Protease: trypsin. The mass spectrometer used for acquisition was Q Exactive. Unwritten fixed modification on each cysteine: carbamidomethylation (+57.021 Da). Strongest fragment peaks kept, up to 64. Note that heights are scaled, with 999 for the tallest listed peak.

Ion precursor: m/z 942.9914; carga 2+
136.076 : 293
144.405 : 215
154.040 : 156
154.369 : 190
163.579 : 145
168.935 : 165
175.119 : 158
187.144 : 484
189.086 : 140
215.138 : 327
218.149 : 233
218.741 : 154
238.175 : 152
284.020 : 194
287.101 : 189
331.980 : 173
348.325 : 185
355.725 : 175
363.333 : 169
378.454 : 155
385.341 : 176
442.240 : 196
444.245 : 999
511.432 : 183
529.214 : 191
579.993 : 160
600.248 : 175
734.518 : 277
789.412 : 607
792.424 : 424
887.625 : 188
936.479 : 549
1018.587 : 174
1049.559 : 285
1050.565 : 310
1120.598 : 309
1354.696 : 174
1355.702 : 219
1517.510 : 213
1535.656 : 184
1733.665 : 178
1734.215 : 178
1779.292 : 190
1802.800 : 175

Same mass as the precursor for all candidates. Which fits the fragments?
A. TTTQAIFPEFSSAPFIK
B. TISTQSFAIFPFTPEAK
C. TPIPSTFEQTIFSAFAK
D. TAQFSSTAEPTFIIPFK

TISTQSFAIFPFTPEAK, option B.

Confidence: confident
Explained peaks:
187.144: a2
189.086: int ST
215.138: b2
218.149: y2
444.245: y4
789.412: y7
936.479: y8
1049.559: y9
1050.565: y9+i
1120.598: y10
1354.696: y12
1355.702: y12+i